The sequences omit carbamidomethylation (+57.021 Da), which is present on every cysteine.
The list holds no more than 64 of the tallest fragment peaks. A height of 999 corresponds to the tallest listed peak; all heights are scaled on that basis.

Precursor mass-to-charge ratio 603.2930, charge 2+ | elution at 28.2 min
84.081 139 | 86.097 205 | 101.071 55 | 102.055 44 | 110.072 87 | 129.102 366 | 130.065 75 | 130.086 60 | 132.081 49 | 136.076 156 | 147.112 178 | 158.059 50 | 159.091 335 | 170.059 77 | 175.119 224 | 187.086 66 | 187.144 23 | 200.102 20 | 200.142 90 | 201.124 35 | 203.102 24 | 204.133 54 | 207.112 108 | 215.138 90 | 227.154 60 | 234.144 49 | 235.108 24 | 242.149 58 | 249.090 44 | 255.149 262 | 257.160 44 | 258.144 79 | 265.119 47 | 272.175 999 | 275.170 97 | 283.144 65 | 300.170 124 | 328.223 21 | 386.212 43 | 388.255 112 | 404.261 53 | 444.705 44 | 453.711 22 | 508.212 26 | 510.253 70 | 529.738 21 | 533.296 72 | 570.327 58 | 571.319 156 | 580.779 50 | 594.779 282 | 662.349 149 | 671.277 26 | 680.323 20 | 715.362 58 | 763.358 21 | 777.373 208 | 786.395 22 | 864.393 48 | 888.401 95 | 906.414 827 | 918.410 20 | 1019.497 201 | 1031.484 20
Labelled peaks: y(1) = 175.12, y(3) = 404.26, y(5) = 662.35, y(6) = 777.37, y(7) = 906.41, y(7)++ = 453.71, y(8) = 1019.50, y(8)++ = 510.25, b(2) = 300.17, y(7)-H2O = 888.40, y(7)-H2O++ = 444.71, a(2) = 272.18, p-NH3++ = 594.78, immonium K-NH3 = 84.08, immonium L/I = 86.10, immonium E = 102.06, immonium W = 159.09
Leading candidate: WIEDEETKR
Chance of being right: 99%
Modified residues: none; Molecular formula: C52H80N14O19; Calculated mass: 1204.5724 Da; Precursor error: -0.8 ppm; Bond coverage: 6 of 8; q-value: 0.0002; Measured neutral mass: 1204.571 Da

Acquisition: The sample was digested using trypsin.